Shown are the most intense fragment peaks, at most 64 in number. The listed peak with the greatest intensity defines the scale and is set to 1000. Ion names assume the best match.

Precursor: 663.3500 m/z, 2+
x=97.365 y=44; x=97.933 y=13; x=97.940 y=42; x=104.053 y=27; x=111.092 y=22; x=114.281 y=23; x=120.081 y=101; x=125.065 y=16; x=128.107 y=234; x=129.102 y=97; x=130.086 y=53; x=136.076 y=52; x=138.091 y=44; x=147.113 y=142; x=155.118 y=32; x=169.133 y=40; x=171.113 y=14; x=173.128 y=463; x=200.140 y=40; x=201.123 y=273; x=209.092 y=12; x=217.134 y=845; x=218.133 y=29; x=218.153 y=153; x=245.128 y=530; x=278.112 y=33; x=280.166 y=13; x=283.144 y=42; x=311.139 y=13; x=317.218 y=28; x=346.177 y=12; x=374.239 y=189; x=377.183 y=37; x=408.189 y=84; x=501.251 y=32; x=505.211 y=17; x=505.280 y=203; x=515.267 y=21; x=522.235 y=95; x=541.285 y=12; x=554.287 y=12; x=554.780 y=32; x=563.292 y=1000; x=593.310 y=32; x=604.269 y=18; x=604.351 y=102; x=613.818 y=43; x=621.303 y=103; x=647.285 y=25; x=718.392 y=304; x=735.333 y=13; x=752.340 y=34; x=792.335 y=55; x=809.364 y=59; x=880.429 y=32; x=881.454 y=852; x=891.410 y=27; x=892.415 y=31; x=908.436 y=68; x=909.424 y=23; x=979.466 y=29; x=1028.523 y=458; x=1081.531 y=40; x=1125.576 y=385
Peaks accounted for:
mz,ion
104.053,imm M
120.081,imm F
129.102,y1-H2O+
130.086,y1-NH3+
136.076,imm Y
147.113,y1+
171.113,internal-VA
173.128,a2+
200.140,y2-H2O+
201.123,b2+
217.134,internal-PF-CO
218.153,y2+
245.128,internal-PF
278.112,internal-YN
280.166,b3-H2O+
283.144,internal-FY-CO
311.139,internal-FY
317.218,y3+
346.177,internal-TPF
374.239,y4+
377.183,internal-YNV
408.189,internal-PFY
505.280,y5+
522.235,internal-PFYN
554.780,y10-NH3++
563.292,y10++
604.351,y6+
613.818,y11++
621.303,internal-PFYNV
718.392,y7+
752.340,internal-PFYNVM
881.454,y8+
1028.523,y9+
1125.576,y10+
Assignment: VTPFYNVMGVAK [99%]
Backbone bonds with an ion: 11 of 11
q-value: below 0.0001
Order not shown by the fragments: none

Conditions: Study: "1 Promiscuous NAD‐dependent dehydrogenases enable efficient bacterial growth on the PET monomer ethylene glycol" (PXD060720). The sample material stems from Paracoccus denitrificans SD1. Conditions of this sample: material: cells. The protein sample was treated with trypsin for digestion. Instrument: Orbitrap Exploris 480 (fragmentation by HCD).